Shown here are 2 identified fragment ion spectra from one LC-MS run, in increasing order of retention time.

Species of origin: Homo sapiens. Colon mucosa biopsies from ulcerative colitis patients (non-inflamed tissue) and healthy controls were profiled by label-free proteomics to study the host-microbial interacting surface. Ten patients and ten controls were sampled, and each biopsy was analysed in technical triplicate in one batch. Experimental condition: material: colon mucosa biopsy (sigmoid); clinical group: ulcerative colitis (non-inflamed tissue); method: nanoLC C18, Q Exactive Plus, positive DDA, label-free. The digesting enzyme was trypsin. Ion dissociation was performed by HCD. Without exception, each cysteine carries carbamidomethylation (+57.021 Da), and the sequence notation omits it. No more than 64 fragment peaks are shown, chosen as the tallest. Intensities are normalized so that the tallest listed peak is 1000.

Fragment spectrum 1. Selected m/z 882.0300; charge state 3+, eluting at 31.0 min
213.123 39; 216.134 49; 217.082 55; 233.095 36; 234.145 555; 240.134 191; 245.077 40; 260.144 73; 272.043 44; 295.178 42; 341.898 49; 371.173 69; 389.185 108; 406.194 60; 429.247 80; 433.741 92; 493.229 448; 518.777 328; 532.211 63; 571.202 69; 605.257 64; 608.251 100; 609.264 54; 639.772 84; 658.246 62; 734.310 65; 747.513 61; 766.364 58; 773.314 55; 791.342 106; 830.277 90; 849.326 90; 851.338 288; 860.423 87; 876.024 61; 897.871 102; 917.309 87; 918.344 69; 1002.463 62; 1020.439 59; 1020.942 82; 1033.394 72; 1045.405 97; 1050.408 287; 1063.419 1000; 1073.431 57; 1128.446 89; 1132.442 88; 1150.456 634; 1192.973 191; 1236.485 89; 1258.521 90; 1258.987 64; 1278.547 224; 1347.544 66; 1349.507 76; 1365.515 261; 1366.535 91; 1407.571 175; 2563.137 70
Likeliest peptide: KMESEEDSNWEKSPDNEDSGDSK selected as M+1 - high, 90%
Monoisotopic mass: 2642.0562 Da
Matched intensity: 68%
Species: Homo sapiens
Fragment assignments:
* 234.145 = y2
* 406.194 = y4
* 493.229 = y5
* 608.251 = y6
* 851.338 = y8
* 1063.419 = y10
* 532.211 = y10++
* 1150.456 = y11
* 1278.547 = y12
* 639.772 = y12++
* 1407.571 = y13
* 897.871 = y16++
* 260.144 = b2
* 389.185 = b3
* 605.257 = b5
* 734.310 = b6
* 849.326 = b7
* 1050.408 = b9
* 1236.485 = b10
* 1365.515 = b11
* 216.134 = y2-H2O
* 1045.405 = y10-H2O
* 1132.442 = y11-H2O
* 371.173 = b3-H2O
* 918.344 = b8-H2O
* 1033.394 = b9-NH3
* 876.024 = precursor-NH3+++
* 217.082 = internal-ES
* 245.077 = internal-ED
* 571.202 = internal-PDNED

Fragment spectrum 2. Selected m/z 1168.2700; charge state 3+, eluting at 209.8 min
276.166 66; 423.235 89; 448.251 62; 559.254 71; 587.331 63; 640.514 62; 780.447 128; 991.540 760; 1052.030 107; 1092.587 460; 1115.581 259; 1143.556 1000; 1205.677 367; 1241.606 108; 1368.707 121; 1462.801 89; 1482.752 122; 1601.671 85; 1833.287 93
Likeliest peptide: VNSQRPFNAEPPPELLTENYITPNPIFFTR selected as M+1 - high, 90%
Monoisotopic mass: 3500.7729 Da
Matched intensity: 77%
Species: Homo sapiens
Fragment assignments:
* 276.166 = y2
* 423.235 = y3
* 780.447 = y6
* 991.540 = y8
* 1092.587 = y9
* 1205.677 = y10
* 1368.707 = y11
* 1482.752 = y12
* 1143.556 = b10
* 559.254 = internal-PFNAE